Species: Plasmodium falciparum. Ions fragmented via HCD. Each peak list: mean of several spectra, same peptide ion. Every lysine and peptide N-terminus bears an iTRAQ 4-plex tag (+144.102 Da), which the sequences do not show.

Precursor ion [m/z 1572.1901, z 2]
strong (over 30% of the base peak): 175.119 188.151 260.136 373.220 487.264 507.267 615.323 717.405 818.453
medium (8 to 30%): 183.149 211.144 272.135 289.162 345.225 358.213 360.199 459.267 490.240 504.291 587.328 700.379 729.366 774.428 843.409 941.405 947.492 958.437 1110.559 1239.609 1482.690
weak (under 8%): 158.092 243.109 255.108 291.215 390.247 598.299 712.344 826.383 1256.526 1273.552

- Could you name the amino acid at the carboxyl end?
  R, that is, arginine.

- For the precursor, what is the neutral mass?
  That works out to 3142.366 Da: (m/z − 1.00728) × 2.

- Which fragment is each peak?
  y1 +R at 175.12, y2 +N at 289.16, y3 +A at 360.20, y4 +F at 507.27, y6 +PI at 717.41, y7 +T at 818.45, y8 +E at 947.49, y9 +Y at 1110.56, y10 +E at 1239.61, y12 +NE at 1482.69, b1 +D at 260.14, b2 +I at 373.22, b3 +N at 487.26, b4 +Q at 615.32, b5 +N at 729.37, b6 +N at 843.41, b7 +D at 958.44, b10 +SNN at 1273.55, y1-NH3 at 158.09, y2-NH3 at 272.14, y4-NH3 at 490.24, y6-NH3 at 700.38, b4-NH3 at 598.30, b5-NH3 at 712.34, b6-NH3 at 826.38, b7-NH3 at 941.41, b10-NH3 at 1256.53, a2 at 345.23, a3 at 459.27, a4 at 587.33, int PI-CO at 183.15, int PI at 211.14, int NQ at 243.11, int PIF at 358.21

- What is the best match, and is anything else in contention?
    DINQNNDSNNMQENEEYETPIFANR | high, 99%

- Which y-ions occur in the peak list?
  y1, y2, y3, y4, y6, y7, y8, y9, y10 and y12.

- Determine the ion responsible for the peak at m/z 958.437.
  For m/z 958.437, the assignment is b7: the first 7 residues (DINQNND), charge 1+.

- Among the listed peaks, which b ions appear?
  b1, b2, b3, b4, b5, b6, b7 and b10.